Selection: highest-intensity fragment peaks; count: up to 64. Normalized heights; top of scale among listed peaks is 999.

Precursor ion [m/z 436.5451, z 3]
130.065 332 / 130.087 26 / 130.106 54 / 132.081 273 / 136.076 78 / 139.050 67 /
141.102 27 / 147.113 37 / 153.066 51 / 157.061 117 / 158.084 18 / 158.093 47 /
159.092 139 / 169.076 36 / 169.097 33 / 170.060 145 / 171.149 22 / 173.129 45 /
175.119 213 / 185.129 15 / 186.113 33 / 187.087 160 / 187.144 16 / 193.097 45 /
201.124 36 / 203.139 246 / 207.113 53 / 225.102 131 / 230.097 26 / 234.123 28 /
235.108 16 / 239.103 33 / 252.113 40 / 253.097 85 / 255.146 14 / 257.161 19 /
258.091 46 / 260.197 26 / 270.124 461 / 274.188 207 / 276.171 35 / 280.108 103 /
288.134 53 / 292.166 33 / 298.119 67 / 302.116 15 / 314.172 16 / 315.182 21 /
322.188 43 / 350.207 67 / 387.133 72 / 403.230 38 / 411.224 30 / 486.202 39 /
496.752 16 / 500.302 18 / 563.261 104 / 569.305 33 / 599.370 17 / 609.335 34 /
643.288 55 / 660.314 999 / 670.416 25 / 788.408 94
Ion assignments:
ion	m/z
y1 +R	175.12
y2 +V	274.19
y3 +E	403.23
y4 +C[+57.0215]	563.26
y5 +P	660.31
y6 +K	788.41
y8++ +GF	496.75
y1-NH3	158.09
y2-NH3	257.16
y5-NH3	643.29
b2-H2O	298.12
a2	288.13
internal-PC[+57.0215]E	387.13
internal-PC[+57.0215]EV	486.20
imm W	159.09
Call: EWGFKPC[+57.0215]EVR 99%
Chemical formula: C59H86N16O16S
Calculated monoisotopic mass: 1306.6128 Da
Intensity explained: 39%
Bonds covered: 7 of 9
From protein: Guanine deaminase (GDA, A0A9L0RZV4)
Residues: 57-66
Observed mass: 1306.613 Da

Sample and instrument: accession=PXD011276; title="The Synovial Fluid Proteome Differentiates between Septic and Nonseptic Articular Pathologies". Sample organism: Equus caballus. Experimental condition: material: synovial fluid; health: healthy; collection: post mortem, abattoir; extract: ProteoMiner low-abundance protein enrichment, on-bead tryptic digest. Protease: trypsin. MS/MS acquired on Q Exactive.